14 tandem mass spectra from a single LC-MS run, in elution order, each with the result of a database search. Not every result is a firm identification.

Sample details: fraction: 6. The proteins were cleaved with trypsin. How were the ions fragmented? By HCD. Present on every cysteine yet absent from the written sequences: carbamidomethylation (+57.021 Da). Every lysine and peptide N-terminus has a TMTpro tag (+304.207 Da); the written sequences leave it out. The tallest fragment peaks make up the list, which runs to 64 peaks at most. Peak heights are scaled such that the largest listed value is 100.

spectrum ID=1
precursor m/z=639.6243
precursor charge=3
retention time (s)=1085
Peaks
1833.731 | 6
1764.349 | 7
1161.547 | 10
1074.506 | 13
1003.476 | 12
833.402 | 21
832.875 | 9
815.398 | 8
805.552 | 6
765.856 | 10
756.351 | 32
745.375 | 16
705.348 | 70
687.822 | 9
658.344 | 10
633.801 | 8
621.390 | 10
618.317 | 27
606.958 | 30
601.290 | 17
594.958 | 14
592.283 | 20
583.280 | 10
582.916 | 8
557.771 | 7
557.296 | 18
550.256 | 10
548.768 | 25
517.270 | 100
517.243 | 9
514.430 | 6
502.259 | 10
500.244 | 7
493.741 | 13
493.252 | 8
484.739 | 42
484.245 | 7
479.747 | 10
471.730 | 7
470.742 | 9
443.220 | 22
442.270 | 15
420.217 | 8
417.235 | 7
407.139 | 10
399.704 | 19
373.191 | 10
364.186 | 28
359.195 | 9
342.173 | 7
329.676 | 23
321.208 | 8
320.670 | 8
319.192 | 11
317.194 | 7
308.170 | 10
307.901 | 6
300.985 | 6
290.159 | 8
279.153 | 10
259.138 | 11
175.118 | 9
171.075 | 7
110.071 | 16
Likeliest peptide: HDTSAS(+79.97)TQSTPASSR
Match probability: 0.90
Alternatives: HDTSAST(+79.97)QSTPASSR [0.05]
Positional isomers that this scan does not fully resolve.
Formula: C67[13C]7H123N22[15N]2O33P; Calculated mass: 1915.8598 Da; Matched intensity: 59%
Fragment ions under the best match: 517.270 -> y5 | 705.348 -> y7 | 606.958 -> parent-H3PO4 3+ | 364.186 -> b4-H2O 2+ | 618.317 -> y6 | 329.676 -> b3 2+ | 443.220 -> b6-H3PO4 2+ | 833.402 -> y8 | 399.704 -> b5-H2O 2+ | 557.296 -> b2 | 601.290 -> y6-NH3 | 745.375 -> b4 | 110.071 -> Imm-H | 442.270 -> b1 | 1074.506 -> y11-H3PO4 | 493.741 -> b7-H3PO4 2+ | 1003.476 -> y10-H3PO4 | 259.138 -> y5 2+ | 1161.547 -> y12-H3PO4 | 373.191 -> b4 2+ | 279.153 -> b2 2+ | 658.344 -> b3 | 175.118 -> y1 | 420.217 -> y4 | 320.670 -> b3-H2O 2+ | 815.398 -> y8-H2O | 557.771 -> b8-H3PO4 2+ | 500.244 -> y5-NH3

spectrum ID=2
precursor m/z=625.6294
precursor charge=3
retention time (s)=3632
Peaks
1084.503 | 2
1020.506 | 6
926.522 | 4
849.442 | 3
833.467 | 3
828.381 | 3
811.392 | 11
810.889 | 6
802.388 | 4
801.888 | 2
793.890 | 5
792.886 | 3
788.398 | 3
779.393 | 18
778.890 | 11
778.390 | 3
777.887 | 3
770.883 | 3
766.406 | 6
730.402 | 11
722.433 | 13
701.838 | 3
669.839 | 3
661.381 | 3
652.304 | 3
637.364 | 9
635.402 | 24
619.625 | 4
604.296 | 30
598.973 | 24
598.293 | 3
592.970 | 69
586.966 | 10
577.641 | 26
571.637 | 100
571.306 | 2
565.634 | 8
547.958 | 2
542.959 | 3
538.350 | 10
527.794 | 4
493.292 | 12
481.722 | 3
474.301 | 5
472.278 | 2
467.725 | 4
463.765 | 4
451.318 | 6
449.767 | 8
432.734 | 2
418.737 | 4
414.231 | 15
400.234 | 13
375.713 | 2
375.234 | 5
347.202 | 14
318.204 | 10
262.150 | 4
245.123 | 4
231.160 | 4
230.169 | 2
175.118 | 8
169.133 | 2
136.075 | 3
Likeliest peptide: RYS(+79.97)GNM(+15.99)EYVISR
Match probability: 0.99
Formula: C71[13C]7H125N20[15N]2O27PS; Calculated mass: 1873.8718 Da; Matched intensity: 32%
Fragment ions: 592.970 -> parent-H3PO4 3+ | 604.296 -> parent-CH4SO 3+ | 347.202 -> b3-H3PO4 2+ | 637.364 -> y5 | 175.118 -> y1 | 766.406 -> y6 | 1020.506 -> y9-CH4SO | 474.301 -> y4 | 375.234 -> y3 | 619.625 -> parent-H2O 3+ | 231.160 -> b1 2+ | 245.123 -> y2-NH3 | 802.388 -> b11-H3PO4 2+ iso1 | 262.150 -> y2 | 849.442 -> y7-CH4SO | 481.722 -> b5 2+ | 136.075 -> Imm-Y | 652.304 -> b8-H3PO4 2+ | 701.838 -> b9-H3PO4 2+ | 1084.503 -> y9 | 801.888 -> b11-H3PO4 2+ | 375.713 -> b4-H3PO4 2+ | 432.734 -> b5-H3PO4 2+

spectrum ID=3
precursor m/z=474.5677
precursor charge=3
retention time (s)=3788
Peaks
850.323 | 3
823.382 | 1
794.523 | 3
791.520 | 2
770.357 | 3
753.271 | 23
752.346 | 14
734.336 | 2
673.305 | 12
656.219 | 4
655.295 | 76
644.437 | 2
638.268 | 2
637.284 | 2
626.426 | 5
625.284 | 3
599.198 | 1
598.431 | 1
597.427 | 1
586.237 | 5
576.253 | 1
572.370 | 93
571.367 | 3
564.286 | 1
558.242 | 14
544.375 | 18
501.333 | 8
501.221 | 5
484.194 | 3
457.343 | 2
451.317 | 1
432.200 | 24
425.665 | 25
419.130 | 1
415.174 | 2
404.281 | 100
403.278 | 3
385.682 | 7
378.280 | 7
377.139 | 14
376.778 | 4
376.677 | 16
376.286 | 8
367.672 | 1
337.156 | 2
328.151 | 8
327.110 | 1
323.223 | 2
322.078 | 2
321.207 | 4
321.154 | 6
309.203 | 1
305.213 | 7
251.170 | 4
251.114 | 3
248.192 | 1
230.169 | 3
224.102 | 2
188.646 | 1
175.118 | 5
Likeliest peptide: VPAPPGS(+79.97)PCR
Match probability: 0.99
Formula: C52[13C]7H98N15[15N]2O19PS; Calculated mass: 1420.6859 Da; Matched intensity: 83%
Fragment ions: 404.281 -> b1 | 572.370 -> b3 | 655.295 -> y6-H3PO4 | 425.665 -> y7 2+ | 432.200 -> y3 | 753.271 -> y6 | 544.375 -> a3 | 376.677 -> y7-H3PO4 2+ | 558.242 -> y5-H3PO4 | 377.139 -> y6 2+ | 752.346 -> y7-H3PO4 | 376.286 -> a1 | 328.151 -> y6-H3PO4 2+ | 501.333 -> b2 | 305.213 -> cleaved tag | 501.221 -> y4-H3PO4 | 175.118 -> y1 | 656.219 -> y5 | 850.323 -> y7 | 251.114 -> y4-H3PO4 2+ | 322.078 -> int. PGS(+79.97) | 415.174 -> y3-NH3 | 419.130 -> int. PPGS(+79.97) | 823.382 -> y8-H3PO4 | 599.198 -> y4

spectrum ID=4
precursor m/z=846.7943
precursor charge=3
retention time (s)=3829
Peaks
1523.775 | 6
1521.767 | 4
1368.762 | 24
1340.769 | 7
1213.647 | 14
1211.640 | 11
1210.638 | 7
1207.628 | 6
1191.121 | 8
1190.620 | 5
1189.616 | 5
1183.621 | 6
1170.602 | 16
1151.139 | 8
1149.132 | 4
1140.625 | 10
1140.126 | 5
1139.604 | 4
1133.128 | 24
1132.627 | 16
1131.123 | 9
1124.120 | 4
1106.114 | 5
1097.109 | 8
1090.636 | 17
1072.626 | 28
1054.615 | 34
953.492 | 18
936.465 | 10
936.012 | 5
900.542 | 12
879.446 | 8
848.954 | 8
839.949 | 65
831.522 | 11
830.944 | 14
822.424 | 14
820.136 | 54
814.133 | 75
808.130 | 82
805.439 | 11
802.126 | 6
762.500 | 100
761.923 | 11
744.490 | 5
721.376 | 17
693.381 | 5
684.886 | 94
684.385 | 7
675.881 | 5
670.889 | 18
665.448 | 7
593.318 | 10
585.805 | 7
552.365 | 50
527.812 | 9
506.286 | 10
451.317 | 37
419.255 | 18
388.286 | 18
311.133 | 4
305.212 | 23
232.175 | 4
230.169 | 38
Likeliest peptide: NSSQTGGKPGSS(+79.97)PITK
Match probability: 0.98
Formula: C87[13C]21H184N23[15N]6O37P; Calculated mass: 2537.3672 Da; Matched intensity: 56%
Fragment ions: 762.500 -> y4 | 684.886 -> b8 2+ | 814.133 -> parent-H3PO4 3+ | 839.949 -> b12-H3PO4 2+ | 552.365 -> y2 | 451.317 -> y1 | 1072.626 -> y8-H3PO4 | 1368.762 -> b8 | 305.212 -> cleaved tag | 419.255 -> b1 | 721.376 -> b4 | 1170.602 -> y8 | 822.424 -> b5 | 761.923 -> b10 2+ | 831.522 -> y5-H3PO4 | 805.439 -> b11 2+ | 506.286 -> b2 | 593.318 -> b3 | 936.465 -> b7 | 879.446 -> b6 | 665.448 -> y3 | 585.805 -> y8 2+ | 1340.769 -> a8 | 744.490 -> y4-H2O | 693.381 -> a4 | 675.881 -> b8-H2O 2+

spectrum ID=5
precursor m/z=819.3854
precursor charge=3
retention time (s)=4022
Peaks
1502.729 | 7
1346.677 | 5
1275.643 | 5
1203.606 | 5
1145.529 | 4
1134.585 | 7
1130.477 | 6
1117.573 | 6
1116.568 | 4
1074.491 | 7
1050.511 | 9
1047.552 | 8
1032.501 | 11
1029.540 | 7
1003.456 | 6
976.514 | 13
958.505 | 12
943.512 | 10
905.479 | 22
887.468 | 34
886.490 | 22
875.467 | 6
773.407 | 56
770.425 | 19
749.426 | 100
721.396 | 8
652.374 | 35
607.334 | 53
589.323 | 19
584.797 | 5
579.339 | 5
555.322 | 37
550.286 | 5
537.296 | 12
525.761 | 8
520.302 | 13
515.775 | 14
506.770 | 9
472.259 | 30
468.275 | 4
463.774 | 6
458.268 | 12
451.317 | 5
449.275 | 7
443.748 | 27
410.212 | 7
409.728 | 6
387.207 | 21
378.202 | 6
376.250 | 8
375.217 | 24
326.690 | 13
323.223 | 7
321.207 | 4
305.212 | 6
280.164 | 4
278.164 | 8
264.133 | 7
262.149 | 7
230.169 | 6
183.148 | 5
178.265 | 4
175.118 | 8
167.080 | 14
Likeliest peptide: no confident match

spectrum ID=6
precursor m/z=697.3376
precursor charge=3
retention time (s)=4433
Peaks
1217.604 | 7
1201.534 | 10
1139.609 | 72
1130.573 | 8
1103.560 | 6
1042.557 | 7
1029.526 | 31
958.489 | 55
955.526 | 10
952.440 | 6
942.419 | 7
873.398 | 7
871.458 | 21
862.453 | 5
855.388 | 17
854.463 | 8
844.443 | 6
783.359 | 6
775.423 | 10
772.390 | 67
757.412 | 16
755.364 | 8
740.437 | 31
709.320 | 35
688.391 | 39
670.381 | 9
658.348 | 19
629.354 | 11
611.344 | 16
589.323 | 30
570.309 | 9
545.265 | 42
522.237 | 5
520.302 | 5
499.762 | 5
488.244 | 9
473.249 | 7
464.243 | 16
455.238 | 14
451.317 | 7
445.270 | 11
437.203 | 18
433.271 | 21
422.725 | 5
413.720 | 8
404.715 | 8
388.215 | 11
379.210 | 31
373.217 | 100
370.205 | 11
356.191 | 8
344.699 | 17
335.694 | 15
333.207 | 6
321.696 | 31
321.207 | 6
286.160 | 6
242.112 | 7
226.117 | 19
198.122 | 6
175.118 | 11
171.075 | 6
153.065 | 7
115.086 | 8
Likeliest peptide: QSS(+79.97)VSSTASVNLGDPTR
Match probability: 0.95
Formula: C76[13C]7H142N23[15N]2O35P; Calculated mass: 2089.0013 Da; Matched intensity: 50%
Fragment ions: 373.217 -> y3 | 772.390 -> y7 | 958.489 -> y9 | 545.265 -> y5 | 688.391 -> b4-H3PO4 | 1029.526 -> y10 | 589.323 -> b3-H3PO4 | 433.271 -> b1 | 871.458 -> y8 | 658.348 -> y6 | 855.388 -> b5-H2O | 175.118 -> y1 | 775.423 -> b5-H3PO4 | 1201.534 -> b9-H2O | 488.244 -> y4 | 1130.573 -> y11 | 356.191 -> y3-NH3 | 755.364 -> y7-NH3 | 942.419 -> b6-H2O | 873.398 -> b5 | 1217.604 -> y12 | 862.453 -> b6-H3PO4 | 520.302 -> b2

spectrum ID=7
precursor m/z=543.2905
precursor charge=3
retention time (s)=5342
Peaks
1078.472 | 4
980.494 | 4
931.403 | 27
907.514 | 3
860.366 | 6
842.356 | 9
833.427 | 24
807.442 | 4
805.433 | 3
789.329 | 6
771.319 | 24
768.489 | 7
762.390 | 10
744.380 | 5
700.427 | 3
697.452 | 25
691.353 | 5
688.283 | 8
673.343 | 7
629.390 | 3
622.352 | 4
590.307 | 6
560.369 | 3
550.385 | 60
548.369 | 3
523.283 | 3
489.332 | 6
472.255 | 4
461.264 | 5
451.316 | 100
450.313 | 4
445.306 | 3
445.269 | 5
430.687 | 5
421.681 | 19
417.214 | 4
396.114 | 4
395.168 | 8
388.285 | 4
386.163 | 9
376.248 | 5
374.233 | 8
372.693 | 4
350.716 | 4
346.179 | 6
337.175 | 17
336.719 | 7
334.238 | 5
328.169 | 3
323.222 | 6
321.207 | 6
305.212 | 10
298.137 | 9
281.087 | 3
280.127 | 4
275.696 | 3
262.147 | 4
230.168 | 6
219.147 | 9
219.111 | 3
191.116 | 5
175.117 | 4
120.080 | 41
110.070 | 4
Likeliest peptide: S(+79.97)SETAAFVK
Match probability: 0.75
Alternatives: SS(+79.97)ETAAFVK [0.20]
Positional isomers that this scan does not fully resolve.
Fragment ions under the best match: 451.316 -> y1 | 550.385 -> y2 | 120.080 -> Imm-F | 931.403 -> b6 | 697.452 -> y3 | 833.427 -> b6-H3PO4 | 771.319 -> b4-H2O | 305.212 -> cleaved tag | 762.390 -> b5-H3PO4 | 842.356 -> b5-H2O | 688.283 -> b3 | 768.489 -> y4 | 789.329 -> b4 | 860.366 -> b5 | 590.307 -> b3-H3PO4 | 461.264 -> b2-H3PO4 | 191.116 -> int. AF-CO | 691.353 -> b4-H3PO4 | 1078.472 -> b7 | 980.494 -> b7-H3PO4 | 219.111 -> int. AF | 275.696 -> y2 2+

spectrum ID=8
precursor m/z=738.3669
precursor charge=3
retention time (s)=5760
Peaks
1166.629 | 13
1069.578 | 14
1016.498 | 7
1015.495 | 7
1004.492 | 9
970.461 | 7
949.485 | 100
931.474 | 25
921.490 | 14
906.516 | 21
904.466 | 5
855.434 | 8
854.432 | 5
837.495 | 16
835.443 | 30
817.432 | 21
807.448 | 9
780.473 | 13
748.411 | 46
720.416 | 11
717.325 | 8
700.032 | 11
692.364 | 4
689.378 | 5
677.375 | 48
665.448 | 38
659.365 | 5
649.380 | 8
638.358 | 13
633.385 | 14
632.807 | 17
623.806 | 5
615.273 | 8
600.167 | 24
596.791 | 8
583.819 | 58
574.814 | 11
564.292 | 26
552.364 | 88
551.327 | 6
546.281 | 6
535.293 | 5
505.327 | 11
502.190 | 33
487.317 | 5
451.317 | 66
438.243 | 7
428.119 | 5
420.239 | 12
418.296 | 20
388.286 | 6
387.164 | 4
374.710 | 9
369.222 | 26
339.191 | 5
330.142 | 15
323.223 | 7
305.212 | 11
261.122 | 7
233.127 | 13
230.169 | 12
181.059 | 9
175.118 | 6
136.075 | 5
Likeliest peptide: DGSLASNPYS(+79.97)GDLTK
Match probability: 0.99
Formula: C80[13C]14H152N19[15N]4O35P; Calculated mass: 2212.0910 Da; Matched intensity: 72%
Fragment ions: 949.485 -> b7 | 552.364 -> y2 | 451.317 -> y1 | 583.819 -> y8-H3PO4 2+ | 677.375 -> b4 | 748.411 -> b5 | 665.448 -> y3 | 835.443 -> b6 | 564.292 -> b3 | 931.474 -> b7-H2O | 600.167 -> int. PYS(+79.97)GD | 817.432 -> b6-H2O | 906.516 -> y6-H3PO4 | 632.807 -> y8 2+ | 837.495 -> y5 | 1069.578 -> y7-H3PO4 | 921.490 -> a7 | 233.127 -> int. PY-CO | 1166.629 -> y8-H3PO4 | 780.473 -> y4 | 420.239 -> b1 | 305.212 -> cleaved tag | 720.416 -> a5 | 1004.492 -> y6 | 807.448 -> a6 | 649.380 -> a4 | 261.122 -> int. PY | 546.281 -> b3-H2O | 659.365 -> b4-H2O | 428.119 -> int. PYS(+79.97) | 535.293 -> y7-H3PO4 2+ | 136.075 -> Imm-Y | 623.806 -> y8-H2O 2+

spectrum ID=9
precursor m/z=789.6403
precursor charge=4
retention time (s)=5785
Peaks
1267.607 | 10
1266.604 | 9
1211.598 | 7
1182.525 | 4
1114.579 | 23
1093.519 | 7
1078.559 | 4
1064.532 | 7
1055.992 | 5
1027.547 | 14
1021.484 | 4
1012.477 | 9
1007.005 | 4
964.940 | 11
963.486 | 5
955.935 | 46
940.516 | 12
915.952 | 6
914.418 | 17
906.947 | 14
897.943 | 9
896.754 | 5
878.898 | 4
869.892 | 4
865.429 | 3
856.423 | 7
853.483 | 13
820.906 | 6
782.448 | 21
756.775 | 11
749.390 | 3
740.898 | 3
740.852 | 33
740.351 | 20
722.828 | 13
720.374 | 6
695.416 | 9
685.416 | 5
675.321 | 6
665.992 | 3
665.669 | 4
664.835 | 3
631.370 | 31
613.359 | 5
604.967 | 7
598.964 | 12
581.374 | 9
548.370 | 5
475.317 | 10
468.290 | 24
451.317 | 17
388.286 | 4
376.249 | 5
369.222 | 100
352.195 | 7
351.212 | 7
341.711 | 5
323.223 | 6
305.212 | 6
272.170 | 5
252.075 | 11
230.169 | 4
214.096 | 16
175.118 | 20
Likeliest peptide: AVSS(+79.97)PPTS(+79.97)PRPGSAATISSSASNIVPPR
Match probability: 0.65
Alternatives: AVS(+79.97)SPPTS(+79.97)PRPGSAATISSSASNIVPPR [0.20]; AVSS(+79.97)PPT(+79.97)SPRPGSAATISSSASNIVPPR [0.05]
Positional isomers that this scan does not fully resolve.
Fragment ions under the best match: 369.222 -> y3 | 955.935 -> b16-H2O 2+ | 631.370 -> b4-H3PO4 | 468.290 -> y4 | 1114.579 -> y11 | 782.448 -> y7 | 175.118 -> y1 | 914.418 -> b15 2+ | 1027.547 -> y10 | 722.828 -> b10 2+ | 853.483 -> y8 | 940.516 -> y9 | 964.940 -> b16 2+ | 475.317 -> b2 | 695.416 -> y6 | 1012.477 -> b17-H2O 2+ | 581.374 -> y5 | 352.195 -> y3-NH3 | 1093.519 -> b8-H3PO4 | 351.212 -> y3-H2O | 915.952 -> b16-H3PO4 2+ | 305.212 -> cleaved tag | 1055.992 -> b18-H2O 2+ | 376.249 -> b1 | 272.170 -> y2 | 878.898 -> b14 2+ | 869.892 -> b14-H2O 2+ | 1021.484 -> b17 2+ | 865.429 -> b15-H3PO4 2+

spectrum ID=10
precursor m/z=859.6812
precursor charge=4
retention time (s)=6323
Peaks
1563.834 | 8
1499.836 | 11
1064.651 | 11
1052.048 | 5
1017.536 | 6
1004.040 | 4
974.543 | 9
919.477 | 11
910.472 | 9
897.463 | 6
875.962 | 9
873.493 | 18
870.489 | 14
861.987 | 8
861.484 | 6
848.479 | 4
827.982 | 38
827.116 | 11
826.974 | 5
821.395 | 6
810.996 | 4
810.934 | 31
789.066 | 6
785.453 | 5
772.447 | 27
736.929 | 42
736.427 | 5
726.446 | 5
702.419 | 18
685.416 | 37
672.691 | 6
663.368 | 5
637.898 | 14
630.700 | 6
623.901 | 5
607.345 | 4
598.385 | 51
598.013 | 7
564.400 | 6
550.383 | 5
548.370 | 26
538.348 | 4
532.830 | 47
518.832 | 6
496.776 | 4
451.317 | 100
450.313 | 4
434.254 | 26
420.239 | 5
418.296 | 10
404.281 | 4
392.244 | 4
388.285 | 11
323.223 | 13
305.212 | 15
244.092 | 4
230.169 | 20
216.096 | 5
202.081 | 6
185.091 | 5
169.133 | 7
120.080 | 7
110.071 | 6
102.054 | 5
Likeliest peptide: EPTKPLES(+79.97)PTS(+79.97)PVSNETTSSFK
Match probability: 0.65
Alternatives: EPTKPLES(+79.97)PT(+79.97)SPVSNETTSSFK [0.30]
Positional isomers that this scan does not fully resolve.
Fragment ions under the best match: 451.317 -> y1 | 598.385 -> y2 | 532.830 -> b4 2+ | 736.929 -> b8-H3PO4 2+ | 685.416 -> y3 | 772.447 -> y4 | 434.254 -> b1 | 702.419 -> b7 2+ | 873.493 -> y5 | 305.212 -> cleaved tag | 637.898 -> b6 2+ | 919.477 -> b11-H3PO4 2+ | 1064.651 -> b4 | 974.543 -> y6 | 875.962 -> b10-H2O 2+ | 120.080 -> Imm-F | 202.081 -> int. SN | 1017.536 -> b13-H3PO4 2+ | 785.453 -> b9-H3PO4 2+ | 216.096 -> int. NE-CO | 102.054 -> Imm-E | 244.092 -> int. NE

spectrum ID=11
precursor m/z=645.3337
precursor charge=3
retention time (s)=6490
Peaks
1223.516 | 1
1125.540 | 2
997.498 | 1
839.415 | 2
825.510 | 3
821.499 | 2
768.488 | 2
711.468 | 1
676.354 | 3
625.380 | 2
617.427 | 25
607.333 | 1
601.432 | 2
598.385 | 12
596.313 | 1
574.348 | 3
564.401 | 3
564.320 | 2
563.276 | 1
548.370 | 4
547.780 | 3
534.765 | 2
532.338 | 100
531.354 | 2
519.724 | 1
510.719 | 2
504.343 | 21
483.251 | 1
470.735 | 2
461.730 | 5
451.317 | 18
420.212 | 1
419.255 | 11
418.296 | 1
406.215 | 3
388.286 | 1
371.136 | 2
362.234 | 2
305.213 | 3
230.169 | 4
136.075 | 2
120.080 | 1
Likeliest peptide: TSNS(+79.97)YTAGGLFK
Match probability: 0.95
Formula: C71[13C]14H135N16[15N]4O28P; Calculated mass: 1932.9843 Da; Matched intensity: 20%
Fragment ions: 451.317 -> y1 | 598.385 -> y2 | 825.510 -> y5 | 305.213 -> cleaved tag | 676.354 -> b4-H3PO4 | 839.415 -> b5-H3PO4 | 768.488 -> y4 | 136.075 -> Imm-Y | 1125.540 -> b9-H3PO4 | 607.333 -> b3 | 120.080 -> Imm-F | 711.468 -> y3 | 1223.516 -> b9

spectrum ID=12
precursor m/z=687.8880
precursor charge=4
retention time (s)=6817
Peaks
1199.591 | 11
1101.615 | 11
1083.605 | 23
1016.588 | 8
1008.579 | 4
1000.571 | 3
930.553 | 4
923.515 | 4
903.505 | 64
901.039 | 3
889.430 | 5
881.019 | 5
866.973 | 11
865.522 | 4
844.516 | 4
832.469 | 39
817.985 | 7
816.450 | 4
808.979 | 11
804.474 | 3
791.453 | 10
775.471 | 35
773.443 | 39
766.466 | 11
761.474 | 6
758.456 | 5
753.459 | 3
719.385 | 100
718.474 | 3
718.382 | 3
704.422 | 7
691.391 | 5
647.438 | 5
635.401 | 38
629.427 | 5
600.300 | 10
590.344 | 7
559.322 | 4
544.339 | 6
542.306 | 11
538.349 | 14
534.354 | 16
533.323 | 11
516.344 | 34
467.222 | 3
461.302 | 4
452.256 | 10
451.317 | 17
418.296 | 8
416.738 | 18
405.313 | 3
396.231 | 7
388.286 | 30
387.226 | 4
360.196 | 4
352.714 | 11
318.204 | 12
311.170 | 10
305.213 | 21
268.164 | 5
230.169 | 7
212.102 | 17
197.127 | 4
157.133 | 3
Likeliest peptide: LDGELAITKPNVSS(+79.97)PSK
Match probability: 0.98
Formula: C100[13C]21H206N23[15N]6O39P; Calculated mass: 2747.5292 Da; Matched intensity: 73%
Fragment ions: 719.385 -> b4 | 903.505 -> b6 | 832.469 -> b5 | 635.401 -> y3 | 775.471 -> b9 2+ | 516.344 -> int. TK-H2O | 305.213 -> cleaved tag | 451.317 -> y1 | 212.102 -> int. PN | 534.354 -> int. TK | 538.349 -> y2 | 318.204 -> y3 2+ | 1199.591 -> y8 | 533.323 -> b2 | 1101.615 -> y8-H3PO4 | 866.973 -> y10 2+ | 352.714 -> y4-H3PO4 2+ | 766.466 -> b9-H2O 2+ | 311.170 -> int. PNV | 600.300 -> y8 2+ | 791.453 -> y5-H3PO4 | 1016.588 -> b7 | 418.296 -> b1 | 396.231 -> y5-H3PO4 2+ | 590.344 -> b3 | 817.985 -> y10-H3PO4 2+ | 704.422 -> y4-H3PO4 | 629.427 -> int. ITK-H2O | 647.438 -> int. ITK | 881.019 -> b11 2+ | 691.391 -> a4 | 889.430 -> y5 | 930.553 -> b12 2+ | 923.515 -> y11 2+ | 816.450 -> y9 2+ | 1008.579 -> b14-H3PO4 2+ | 718.474 -> int. AITK | 804.474 -> a5

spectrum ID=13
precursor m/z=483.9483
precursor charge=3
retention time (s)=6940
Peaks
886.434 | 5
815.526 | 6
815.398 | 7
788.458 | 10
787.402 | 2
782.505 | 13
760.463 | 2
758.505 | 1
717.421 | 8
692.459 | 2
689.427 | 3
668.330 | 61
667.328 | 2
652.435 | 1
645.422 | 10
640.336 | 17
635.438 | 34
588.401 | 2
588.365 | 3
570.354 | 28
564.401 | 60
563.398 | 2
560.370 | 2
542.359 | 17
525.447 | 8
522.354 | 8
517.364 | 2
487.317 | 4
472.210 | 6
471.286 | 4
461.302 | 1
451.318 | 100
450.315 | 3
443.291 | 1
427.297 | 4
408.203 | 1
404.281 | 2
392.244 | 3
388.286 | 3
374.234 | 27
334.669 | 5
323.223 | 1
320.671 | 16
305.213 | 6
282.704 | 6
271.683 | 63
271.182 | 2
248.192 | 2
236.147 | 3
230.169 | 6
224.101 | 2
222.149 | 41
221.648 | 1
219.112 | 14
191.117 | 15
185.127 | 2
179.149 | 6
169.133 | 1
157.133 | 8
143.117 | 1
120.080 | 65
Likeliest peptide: S(+79.97)PVFALK
Match probability: 0.99
Formula: C53[13C]14H111N10[15N]4O18P; Calculated mass: 1448.8289 Da; Matched intensity: 63%
Fragment ions: 451.318 -> y1 | 120.080 -> Imm-F | 668.330 -> b3 | 564.401 -> y2 | 635.438 -> y3 | 570.354 -> b3-H3PO4 | 640.336 -> a3 | 191.117 -> int. FA-CO | 219.112 -> int. FA | 782.505 -> y4 | 788.458 -> b5-H3PO4 | 717.421 -> b4-H3PO4 | 157.133 -> int. AL-CO | 815.398 -> b4 | 305.213 -> cleaved tag | 282.704 -> y2 2+ | 472.210 -> b1 | 886.434 -> b5 | 471.286 -> b2-H3PO4 | 185.127 -> int. AL | 787.402 -> a4

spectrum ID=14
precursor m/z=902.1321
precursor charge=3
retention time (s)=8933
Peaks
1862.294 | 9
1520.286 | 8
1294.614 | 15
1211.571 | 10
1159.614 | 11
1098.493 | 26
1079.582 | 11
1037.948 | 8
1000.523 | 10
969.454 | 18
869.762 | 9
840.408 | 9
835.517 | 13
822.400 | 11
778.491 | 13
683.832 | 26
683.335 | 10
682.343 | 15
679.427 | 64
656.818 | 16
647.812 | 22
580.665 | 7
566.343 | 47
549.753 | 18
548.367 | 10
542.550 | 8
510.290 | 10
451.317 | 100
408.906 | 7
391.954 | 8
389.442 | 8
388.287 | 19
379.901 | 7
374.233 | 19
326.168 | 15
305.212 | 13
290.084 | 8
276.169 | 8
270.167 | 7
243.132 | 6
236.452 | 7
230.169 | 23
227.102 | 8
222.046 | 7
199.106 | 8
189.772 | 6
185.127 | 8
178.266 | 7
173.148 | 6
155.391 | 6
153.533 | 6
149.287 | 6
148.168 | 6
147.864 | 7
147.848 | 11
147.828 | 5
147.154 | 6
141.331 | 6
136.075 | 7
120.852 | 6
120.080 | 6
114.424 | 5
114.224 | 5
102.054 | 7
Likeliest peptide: S(+79.97)PLSAEELTAIEDEGVLDK
Match probability: 0.95
Formula: C102[13C]14H193N22[15N]4O44P; Calculated mass: 2703.3753 Da; Matched intensity: 47%
Fragment ions: 451.317 -> y1 | 679.427 -> y3 | 566.343 -> y2 | 1098.493 -> b7 | 969.454 -> b6 | 1294.614 -> b9-H2O | 682.343 -> b3 | 305.212 -> cleaved tag | 778.491 -> y4 | 835.517 -> y5 | 1079.582 -> y7 | 822.400 -> b5-H2O | 1211.571 -> b8 | 1000.523 -> b7-H3PO4 | 840.408 -> b5 | 185.127 -> int. AI | 102.054 -> Imm-E | 243.132 -> int. EL